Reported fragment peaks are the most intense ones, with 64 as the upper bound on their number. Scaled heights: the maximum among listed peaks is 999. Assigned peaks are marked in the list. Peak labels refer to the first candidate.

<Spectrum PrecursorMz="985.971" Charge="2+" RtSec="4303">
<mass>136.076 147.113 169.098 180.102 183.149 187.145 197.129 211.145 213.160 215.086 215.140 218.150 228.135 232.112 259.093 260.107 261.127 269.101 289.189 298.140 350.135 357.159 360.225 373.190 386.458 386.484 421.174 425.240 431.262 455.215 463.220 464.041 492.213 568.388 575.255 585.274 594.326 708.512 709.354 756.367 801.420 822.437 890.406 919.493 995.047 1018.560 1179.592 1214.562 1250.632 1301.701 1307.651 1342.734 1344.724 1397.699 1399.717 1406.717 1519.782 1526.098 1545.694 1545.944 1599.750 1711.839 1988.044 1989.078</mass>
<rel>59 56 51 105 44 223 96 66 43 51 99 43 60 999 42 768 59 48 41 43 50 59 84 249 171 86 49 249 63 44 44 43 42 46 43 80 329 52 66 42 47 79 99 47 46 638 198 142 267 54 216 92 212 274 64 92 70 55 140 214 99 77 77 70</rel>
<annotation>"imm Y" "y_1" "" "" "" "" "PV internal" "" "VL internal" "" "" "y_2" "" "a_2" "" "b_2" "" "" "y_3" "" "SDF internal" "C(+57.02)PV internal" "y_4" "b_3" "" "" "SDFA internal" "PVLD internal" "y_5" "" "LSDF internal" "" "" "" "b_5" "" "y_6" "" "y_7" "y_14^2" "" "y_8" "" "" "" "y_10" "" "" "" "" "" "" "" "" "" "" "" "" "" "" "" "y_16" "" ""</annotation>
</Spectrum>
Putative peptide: C(+57.02)VLSDFAC(+57.02)PVLDYAAAAK
How sure: very strong
Mods: carbamidomethylation on C1 and carbamidomethylation on C8 | Calculated mass: 1969.9278 Da | Share of listed intensity explained: 51% | Source protein: DNA polymerase I (polA, A0A0B7H286) | Order not shown by the fragments: C1-V2, F6-C8, P9-V10

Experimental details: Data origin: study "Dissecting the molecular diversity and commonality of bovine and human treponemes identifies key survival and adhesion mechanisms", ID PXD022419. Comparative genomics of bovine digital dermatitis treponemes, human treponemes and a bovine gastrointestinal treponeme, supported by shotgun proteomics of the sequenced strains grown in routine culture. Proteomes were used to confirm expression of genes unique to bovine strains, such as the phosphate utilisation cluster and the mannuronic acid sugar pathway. Sample conditions: organism: Treponema phagedenis; material: cell pellet. Digestion protease: trypsin. Data were collected on Q Exactive.